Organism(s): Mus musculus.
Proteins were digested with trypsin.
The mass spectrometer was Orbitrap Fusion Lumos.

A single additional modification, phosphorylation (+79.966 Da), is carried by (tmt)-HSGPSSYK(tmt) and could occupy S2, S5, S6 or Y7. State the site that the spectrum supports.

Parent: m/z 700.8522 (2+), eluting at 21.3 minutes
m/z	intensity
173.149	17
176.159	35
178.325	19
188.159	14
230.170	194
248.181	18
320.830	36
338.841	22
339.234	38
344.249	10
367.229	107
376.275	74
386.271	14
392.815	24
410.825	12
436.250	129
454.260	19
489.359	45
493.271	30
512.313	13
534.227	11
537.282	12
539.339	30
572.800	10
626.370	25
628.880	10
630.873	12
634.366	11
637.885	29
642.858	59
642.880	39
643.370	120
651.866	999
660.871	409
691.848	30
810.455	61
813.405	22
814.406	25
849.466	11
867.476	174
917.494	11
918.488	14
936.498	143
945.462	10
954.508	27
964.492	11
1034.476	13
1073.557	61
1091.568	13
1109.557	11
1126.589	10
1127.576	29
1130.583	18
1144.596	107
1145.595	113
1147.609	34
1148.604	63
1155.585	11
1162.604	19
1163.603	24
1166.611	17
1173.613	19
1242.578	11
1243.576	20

S2, not S5, is consistent with b_2 at 534.227, y_5 at 810.455 and y_6 at 867.476. Take y_3 at 626.370, y_5 at 810.455 and y_6 at 867.476: this evidence fits S2 and not S6. What is seen for y_2 at 539.339, y_5 at 810.455 and y_6 at 867.476 fits S2 and does not fit Y7. The site turns out to be S2: (tmt)-HS(ph)GPSSYK(tmt).

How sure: firm, 99%
Fragment ions:
- 651.866: p-H3PO4++
- 230.170: whole tag
- 867.476: y_6
- 936.498: y_7-H3PO4
- 436.250: b_2-H3PO4
- 367.229: b_1
- 376.275: y_1
- 810.455: y_5
- 339.234: a_1
- 493.271: b_3-H3PO4
- 539.339: y_2
- 691.848: p-H2O++
- 626.370: y_3
- 1034.476: y_7
- 534.227: b_2
- 849.466: y_6-H2O